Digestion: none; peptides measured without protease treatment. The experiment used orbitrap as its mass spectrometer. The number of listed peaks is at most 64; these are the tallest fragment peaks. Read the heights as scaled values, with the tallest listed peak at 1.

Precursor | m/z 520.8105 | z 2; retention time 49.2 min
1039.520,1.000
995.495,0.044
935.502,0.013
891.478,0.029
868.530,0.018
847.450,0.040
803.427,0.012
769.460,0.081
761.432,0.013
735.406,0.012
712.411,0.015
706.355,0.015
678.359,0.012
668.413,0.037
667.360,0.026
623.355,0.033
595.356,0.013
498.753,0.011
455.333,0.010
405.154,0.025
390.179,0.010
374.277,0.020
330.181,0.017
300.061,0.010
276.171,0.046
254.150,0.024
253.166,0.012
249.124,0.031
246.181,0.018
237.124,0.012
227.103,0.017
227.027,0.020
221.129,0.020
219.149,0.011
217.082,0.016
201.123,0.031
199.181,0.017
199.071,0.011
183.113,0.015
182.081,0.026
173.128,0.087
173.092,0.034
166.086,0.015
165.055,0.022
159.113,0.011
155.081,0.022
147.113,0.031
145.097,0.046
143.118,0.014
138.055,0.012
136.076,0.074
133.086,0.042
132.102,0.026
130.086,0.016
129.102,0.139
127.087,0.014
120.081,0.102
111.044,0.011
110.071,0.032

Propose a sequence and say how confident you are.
{"ATVTFFKVK": "secure, 99%"}

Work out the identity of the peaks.
120.081 → Imm-F
129.102 → y1-H2O
130.086 → y1-NH3
145.097 → a2
147.113 → y1
155.081 → b2-H2O
173.092 → b2
246.181 → y2
254.150 → b3-H2O
374.277 → y3
668.413 → y5
769.460 → y6
868.530 → y7